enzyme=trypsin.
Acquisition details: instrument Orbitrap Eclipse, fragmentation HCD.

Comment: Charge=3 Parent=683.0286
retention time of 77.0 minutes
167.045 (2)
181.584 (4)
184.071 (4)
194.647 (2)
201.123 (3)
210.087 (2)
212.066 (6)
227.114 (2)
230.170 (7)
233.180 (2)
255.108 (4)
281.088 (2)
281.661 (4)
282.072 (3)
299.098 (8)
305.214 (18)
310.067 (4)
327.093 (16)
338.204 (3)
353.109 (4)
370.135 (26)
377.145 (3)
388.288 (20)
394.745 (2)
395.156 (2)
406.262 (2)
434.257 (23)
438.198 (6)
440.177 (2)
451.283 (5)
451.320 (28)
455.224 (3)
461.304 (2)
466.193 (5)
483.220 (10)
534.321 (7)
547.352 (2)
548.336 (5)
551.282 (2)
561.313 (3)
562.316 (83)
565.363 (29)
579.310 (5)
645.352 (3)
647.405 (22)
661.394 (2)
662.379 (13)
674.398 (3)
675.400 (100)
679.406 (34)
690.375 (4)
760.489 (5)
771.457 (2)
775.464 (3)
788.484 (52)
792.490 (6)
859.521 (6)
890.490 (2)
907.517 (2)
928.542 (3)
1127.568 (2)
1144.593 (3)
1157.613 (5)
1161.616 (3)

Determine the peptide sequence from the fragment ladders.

The precursor has m/z 683.0286 and charge 3+, which gives a neutral mass of 2046.064 Da.

y series (read from the C-terminus; start 19.018, water plus a proton):
y1 451.320: +432.302 = K(+304.21)
y2 565.363: +114.043 = N
y3 679.406: +114.043 = N
y4 792.490: +113.084 = L/I
y5 907.517: +115.027 = D
From the final y ion to the whole peptide (MH+): 1139.55 = an unresolved gap

For the b series, read from the N-terminus and start from a proton (1.007):
b1 434.257: +433.250 = E with the terminal +304.21
b2 562.316: +128.059 = Q
b3 675.400: +113.084 = L/I
b4 788.484: +113.084 = L/I
b5 859.521: +71.037 = A

Joining the ladders at b 859.521 and y 907.517: 281.04 = an unresolved gap

These steps get as far as (+304.21)-EQLLA<gap 281.04>DLNNK(+304.21), leaving the gaps open. L is written for L/I.

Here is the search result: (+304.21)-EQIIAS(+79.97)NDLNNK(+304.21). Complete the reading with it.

281.04: S(+79.97)N, 281.041 by calculation
Peptide mass: 2046.064 Da (calculated).

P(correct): 99%
Fragment matches: 305.214 [cleaved tag], 406.262 [a1], 434.257 [b1], 451.320 [y1], 534.321 [a2], 547.352 [y2-H2O], 548.336 [y2-NH3], 562.316 [b2], 565.363 [y2], 647.405 [a3], 661.394 [y3-H2O], 662.379 [y3-NH3], 675.400 [b3], 679.406 [y3], 760.489 [a4], 771.457 [b4-NH3], 775.464 [y4-NH3], 788.484 [b4], 792.490 [y4], 859.521 [b5], 890.490 [y5-NH3], 907.517 [y5], 928.542 [b6-H3PO4], 1157.613 [b8-H3PO4], 1161.616 [y8-H3PO4]